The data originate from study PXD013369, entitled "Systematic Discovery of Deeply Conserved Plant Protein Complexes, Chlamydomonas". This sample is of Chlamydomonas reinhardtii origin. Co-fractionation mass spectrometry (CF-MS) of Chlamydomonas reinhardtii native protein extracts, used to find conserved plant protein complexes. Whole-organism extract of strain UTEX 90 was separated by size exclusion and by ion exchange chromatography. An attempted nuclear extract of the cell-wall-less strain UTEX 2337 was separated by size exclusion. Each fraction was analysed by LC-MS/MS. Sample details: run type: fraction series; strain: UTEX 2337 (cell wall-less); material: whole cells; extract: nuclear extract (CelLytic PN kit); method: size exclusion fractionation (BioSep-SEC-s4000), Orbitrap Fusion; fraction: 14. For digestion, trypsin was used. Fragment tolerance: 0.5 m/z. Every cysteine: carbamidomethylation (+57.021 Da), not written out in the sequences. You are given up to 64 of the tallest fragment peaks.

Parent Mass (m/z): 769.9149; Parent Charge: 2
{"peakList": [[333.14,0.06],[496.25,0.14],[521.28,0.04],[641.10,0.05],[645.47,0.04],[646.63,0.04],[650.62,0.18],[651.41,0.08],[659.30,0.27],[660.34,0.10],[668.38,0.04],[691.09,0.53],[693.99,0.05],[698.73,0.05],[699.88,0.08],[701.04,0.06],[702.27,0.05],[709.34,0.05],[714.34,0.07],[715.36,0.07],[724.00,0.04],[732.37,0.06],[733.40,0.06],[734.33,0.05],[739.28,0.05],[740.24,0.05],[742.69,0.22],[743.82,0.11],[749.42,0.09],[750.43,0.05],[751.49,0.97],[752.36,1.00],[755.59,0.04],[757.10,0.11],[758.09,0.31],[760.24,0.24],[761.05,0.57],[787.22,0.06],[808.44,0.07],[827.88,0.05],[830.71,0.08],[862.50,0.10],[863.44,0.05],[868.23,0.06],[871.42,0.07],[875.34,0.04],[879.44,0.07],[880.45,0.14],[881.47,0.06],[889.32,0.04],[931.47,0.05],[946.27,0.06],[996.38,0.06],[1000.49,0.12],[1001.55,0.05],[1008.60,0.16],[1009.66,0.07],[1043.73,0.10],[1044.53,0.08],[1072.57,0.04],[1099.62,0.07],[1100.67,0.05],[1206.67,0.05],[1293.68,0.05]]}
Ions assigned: y_3 +SAR 333.14 | y_4 +Y 496.25 | y_5 +Y 659.30 | y_7 +VL 871.42 | y_8 +E 1000.49 | y_9 +V 1099.62 | y_12++ +PLA 691.09 | b_7 668.38 | b_9 +VL 880.45 | b_10 +Y 1043.73 | b_11 +Y 1206.67 | b_12 +S 1293.68 | b_6-H2O 521.28 | b_8-H2O 749.42 | b_9-H2O 862.50 | precursor-H2O++ 761.05 | y_5 M+1 660.34 | b_8-H2O M+1 750.43 | b_9-H2O M+1 863.44 | b_9 M+1 881.47 | y_8 M+1 1001.55 | y_9 M+1 1100.67
Proposed sequence: SAPLAVEVLYYSAR
Probability correct: 99%
Calculated monoisotopic mass: 1537.8140 Da; Precursor mass error: +0.8 ppm; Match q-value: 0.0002; Source protein: Uncharacterized protein (CHLRE_09g392579v5, A8J070); Location: 580-593; Order taken from the database: S1-A2, P3-A5, V8-L9, A13-R14